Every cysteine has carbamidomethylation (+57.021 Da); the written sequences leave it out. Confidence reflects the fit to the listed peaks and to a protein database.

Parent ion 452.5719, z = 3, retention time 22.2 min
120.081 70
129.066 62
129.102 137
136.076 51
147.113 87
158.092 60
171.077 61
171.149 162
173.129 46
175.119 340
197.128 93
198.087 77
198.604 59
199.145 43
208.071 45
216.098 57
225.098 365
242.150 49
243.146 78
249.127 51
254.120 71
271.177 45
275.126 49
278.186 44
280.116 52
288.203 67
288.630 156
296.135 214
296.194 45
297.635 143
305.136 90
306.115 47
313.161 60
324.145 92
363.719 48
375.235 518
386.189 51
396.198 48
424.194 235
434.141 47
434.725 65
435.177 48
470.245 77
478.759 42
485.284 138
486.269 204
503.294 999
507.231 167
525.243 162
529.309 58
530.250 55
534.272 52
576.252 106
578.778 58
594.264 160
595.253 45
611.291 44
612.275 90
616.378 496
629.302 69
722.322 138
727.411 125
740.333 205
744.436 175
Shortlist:
1. SHAQTSQIQSIR, very high
Mods: none
Formula: C55H94N20O20
Matched intensity: 70%
Bonds covered: 10 of 11
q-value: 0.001
Source protein: Beta-crystallin A3 (CRYBA1, P11843)
Position in protein: 200-211
Observed mass: 1354.694 Da
Cleavage: one end was not made by the enzyme
Order not shown by the fragments: S1-H2
Fragment ions:
120.081 70 none
129.066 62 none
129.102 137 none
136.076 51 none
147.113 87 none
158.092 60 y1-NH3
171.077 61 none
171.149 162 none
173.129 46 none
175.119 340 y1
197.128 93 none
198.087 77 internal SQ-H2O
198.604 59 none
199.145 43 none
208.071 45 none
216.098 57 internal SQ
225.098 365 b2
242.150 49 internal QI
243.146 78 y4-H2O++
249.127 51 none
254.120 71 b5-H2O++
271.177 45 y2-NH3
275.126 49 none
278.186 44 none
280.116 52 none
288.203 67 y2
288.630 156 none
296.135 214 b3
296.194 45 none
297.635 143 b6-H2O++
305.136 90 none
306.115 47 none
313.161 60 none
324.145 92 none
363.719 48 y6-H2O++
375.235 518 y3
386.189 51 none
396.198 48 a4
424.194 235 b4
434.141 47 none
434.725 65 none
435.177 48 none
470.245 77 none
478.759 42 none
485.284 138 y4-H2O
486.269 204 y4-NH3
503.294 999 y4
507.231 167 b5-H2O
525.243 162 b5
529.309 58 none
530.250 55 none
534.272 52 none
576.252 106 none
578.778 58 none
594.264 160 b6-H2O
595.253 45 b6-NH3
611.291 44 none
612.275 90 b6
616.378 496 y5
629.302 69 none
722.322 138 b7-H2O
727.411 125 y6-NH3
740.333 205 b7
744.436 175 y6

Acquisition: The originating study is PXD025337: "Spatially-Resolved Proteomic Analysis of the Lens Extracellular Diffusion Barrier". The biological material was derived from Bos taurus. The sample: material: lens cortex (laser capture microdissected). The enzyme used for digestion was trypsin. For these measurements the instrument was Q Exactive Plus and fragmentation was done by HCD.